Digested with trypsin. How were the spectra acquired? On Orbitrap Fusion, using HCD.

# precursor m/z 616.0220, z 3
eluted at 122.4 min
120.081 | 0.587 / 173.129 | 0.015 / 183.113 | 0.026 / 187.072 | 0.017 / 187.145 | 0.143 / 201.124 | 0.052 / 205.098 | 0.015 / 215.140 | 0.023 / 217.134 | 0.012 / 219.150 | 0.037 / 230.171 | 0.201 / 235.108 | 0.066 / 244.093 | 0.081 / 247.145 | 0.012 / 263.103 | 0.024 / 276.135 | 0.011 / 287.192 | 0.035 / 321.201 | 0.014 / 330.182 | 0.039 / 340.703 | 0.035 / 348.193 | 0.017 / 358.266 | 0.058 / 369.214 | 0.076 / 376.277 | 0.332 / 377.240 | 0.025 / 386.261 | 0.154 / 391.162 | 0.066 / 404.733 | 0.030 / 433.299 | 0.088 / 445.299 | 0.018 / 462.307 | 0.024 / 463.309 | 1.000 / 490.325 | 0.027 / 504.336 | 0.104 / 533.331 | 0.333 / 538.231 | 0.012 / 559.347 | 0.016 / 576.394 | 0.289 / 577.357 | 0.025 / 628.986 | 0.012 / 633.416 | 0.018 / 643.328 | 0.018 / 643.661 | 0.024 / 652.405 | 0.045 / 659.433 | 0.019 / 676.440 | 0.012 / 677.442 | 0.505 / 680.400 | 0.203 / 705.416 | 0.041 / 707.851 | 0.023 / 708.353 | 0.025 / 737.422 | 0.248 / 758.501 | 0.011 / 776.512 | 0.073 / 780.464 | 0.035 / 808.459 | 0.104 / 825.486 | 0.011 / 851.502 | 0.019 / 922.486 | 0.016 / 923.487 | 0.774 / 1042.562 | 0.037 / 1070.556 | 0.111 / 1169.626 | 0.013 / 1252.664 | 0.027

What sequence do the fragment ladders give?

With m/z 616.0220 and charge 3+, the precursor has a neutral mass of 1845.044 Da.

y series from the C-terminal end, starting value H2O + H+ (19.018):
y1 376.277: +357.259 = K(+229.16)
y2 463.309: +87.032 = S
y3 576.394: +113.085 = L/I
y4 677.442: +101.048 = T
y5 776.512: +99.070 = V
Interval from the last y ion to the full peptide (MH+): 1069.54 = an unread stretch

Take a proton (1.007) as the start and read the b series from the N-terminus:
b1 287.192: +286.185 = G with the terminal +229.16
b2 386.261: +99.069 = V
b3 533.331: +147.070 = F
b4 680.400: +147.069 = F
b5 737.422: +57.022 = G
b6 808.459: +71.037 = A
b7 923.487: +115.028 = D
b8 1070.556: +147.069 = F
b9 1169.626: +99.070 = V

The matching peptide is (tmt)-GVFFGADFVTISK(tmt); 1845.044 Da is its calculated mass. The steps do not tell L from I, so the letters chosen there are not shown by the ladders.

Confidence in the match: firm, 99%
Ion assignments:
- immonium F, 120.081
- int VT-CO, 173.129
- int VT-H2O, 183.113
- int AD, 187.072
- int TI-CO, 187.145
- int VT, 201.124
- int FG, 205.098
- int TI, 215.140
- int VF-CO, 219.150
- whole tag, 230.171
- int DF-CO, 235.108
- int GAD, 244.093
- int VF, 247.145
- int DF, 263.103
- int FGA, 276.135
- b1, 287.192
- int FVT-H2O, 330.182
- int FVT, 348.193
- a2, 358.266
- y1, 376.277
- b2, 386.261
- int FGAD, 391.162
- y2-H2O, 445.299
- y2, 463.309
- b3, 533.331
- y3, 576.394
- a4, 652.405
- y4-H2O, 659.433
- y4, 677.442
- b4, 680.400
- b5, 737.422
- y5-H2O, 758.501
- y5, 776.512
- a6, 780.464
- b6, 808.459
- b7, 923.487
- a8, 1042.562
- b8, 1070.556
- b9, 1169.626
- b10-H2O, 1252.664